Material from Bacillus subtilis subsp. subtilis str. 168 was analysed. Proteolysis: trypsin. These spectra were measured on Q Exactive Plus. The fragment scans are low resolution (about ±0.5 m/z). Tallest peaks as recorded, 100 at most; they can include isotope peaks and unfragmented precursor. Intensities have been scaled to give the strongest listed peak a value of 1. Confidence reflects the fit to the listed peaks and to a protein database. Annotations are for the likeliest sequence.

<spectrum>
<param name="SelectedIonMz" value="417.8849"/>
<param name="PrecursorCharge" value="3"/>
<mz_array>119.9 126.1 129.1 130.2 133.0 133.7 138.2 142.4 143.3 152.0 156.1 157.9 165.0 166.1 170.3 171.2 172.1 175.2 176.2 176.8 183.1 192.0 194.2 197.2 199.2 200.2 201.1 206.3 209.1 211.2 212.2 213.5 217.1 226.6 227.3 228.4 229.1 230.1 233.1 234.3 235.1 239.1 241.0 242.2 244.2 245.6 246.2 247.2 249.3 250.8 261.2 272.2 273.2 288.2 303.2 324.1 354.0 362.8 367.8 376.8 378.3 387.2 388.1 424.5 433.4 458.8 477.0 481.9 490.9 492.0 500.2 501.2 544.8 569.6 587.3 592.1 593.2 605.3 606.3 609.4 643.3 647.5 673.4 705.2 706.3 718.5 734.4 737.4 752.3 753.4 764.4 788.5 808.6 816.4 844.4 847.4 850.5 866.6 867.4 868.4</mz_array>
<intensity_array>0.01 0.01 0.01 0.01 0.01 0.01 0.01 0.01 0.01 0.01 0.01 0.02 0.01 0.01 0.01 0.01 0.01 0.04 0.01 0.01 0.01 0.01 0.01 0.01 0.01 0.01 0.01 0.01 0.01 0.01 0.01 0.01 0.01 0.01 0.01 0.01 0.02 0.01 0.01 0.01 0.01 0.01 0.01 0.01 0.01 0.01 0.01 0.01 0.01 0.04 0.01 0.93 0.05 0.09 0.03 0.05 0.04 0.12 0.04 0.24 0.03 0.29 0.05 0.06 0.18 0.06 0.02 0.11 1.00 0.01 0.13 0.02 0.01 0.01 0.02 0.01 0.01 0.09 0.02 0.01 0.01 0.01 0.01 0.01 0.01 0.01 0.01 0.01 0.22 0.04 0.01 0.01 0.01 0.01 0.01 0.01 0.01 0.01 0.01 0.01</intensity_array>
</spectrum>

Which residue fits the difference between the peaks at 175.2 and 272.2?
The distance between the peaks is 97.0, which fits the residue mass of proline (P), 97.1.

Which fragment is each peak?
175.2 [y1] | 272.2 [y2] | 387.2 [y3] | 500.2 [y4] | 250.8 [y4^2] | 324.1 [y5^2] | 605.3 [b5] | 303.2 [b5^2] | 752.3 [b6] | 376.8 [b6^2] | 433.4 [b7^2] | 490.9 [b8^2] | 367.8 [b6-18^2] | 424.5 [b7-18^2] | 481.9 [b8-18^2] | 388.1 [y3 13C] | 501.2 [y4 13C] | 606.3 [b5 13C] | 753.4 [b6 13C]

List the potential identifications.
M(ox)KLTDFLDPR, probability 99%

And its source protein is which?
Ribosome-associated protein quality control protein P2 (rqcP2, P71020), residues 32 to 41.

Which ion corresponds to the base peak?
The ion b8^2 gives the peak at m/z 490.9; it corresponds to the first 8 residues (MKLTDFLD), charge 2+.

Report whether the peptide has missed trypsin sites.
Cleavage was missed after K2, for a total of 1.

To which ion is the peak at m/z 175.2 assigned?
m/z 175.2 represents y1, namely the last residue (R), charge 1+.